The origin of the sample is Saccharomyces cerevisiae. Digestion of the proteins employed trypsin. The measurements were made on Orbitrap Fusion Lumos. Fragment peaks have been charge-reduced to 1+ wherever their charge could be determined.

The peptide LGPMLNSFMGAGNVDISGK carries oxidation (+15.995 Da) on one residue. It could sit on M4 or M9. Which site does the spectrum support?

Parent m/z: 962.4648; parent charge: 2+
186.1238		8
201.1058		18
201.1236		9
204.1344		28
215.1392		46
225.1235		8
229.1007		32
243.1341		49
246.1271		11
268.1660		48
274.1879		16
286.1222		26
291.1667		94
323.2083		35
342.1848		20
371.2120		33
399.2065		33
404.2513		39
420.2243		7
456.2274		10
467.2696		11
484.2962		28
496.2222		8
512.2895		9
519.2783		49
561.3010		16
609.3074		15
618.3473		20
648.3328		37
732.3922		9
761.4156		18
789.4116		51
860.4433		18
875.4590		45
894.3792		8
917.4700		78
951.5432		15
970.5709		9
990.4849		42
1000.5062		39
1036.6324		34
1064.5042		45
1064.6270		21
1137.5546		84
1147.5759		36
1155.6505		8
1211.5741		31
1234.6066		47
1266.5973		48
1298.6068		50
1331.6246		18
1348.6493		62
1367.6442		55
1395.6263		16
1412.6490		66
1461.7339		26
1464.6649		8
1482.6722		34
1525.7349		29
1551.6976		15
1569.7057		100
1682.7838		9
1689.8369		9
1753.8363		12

The observation of b4 at 399.2065, y13 at 1298.6068 and y14 at 1412.6490 is consistent with M9 and inconsistent with M4. Assigned site M9: LGPMLNSFM[Oxidation]GAGNVDISGK.

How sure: 99%
Annotated peaks: y2-H2O 186.1238, y2 204.1344, b3 268.1660, int(GPM) 286.1222, y3 291.1667, int(PML) 342.1848, a4 371.2120, b4 399.2065, y4 404.2513, int(PMLN) 456.2274, a5 484.2962, b5 512.2895, y5 519.2783, b6-NH3 609.3074, y6 618.3473, y7 732.3922, y8 789.4116, b8 860.4433, y10 917.4700, y11-CH4SO 1000.5062, y12-CH4SO 1147.5759, y12 1211.5741, y13-CH4SO 1234.6066, y13 1298.6068, y14-CH4SO 1348.6493, y14-NH3 1395.6263, y14 1412.6490, y15-CH4SO 1461.7339, y15 1525.7349, y17-CH4SO 1689.8369, y17 1753.8363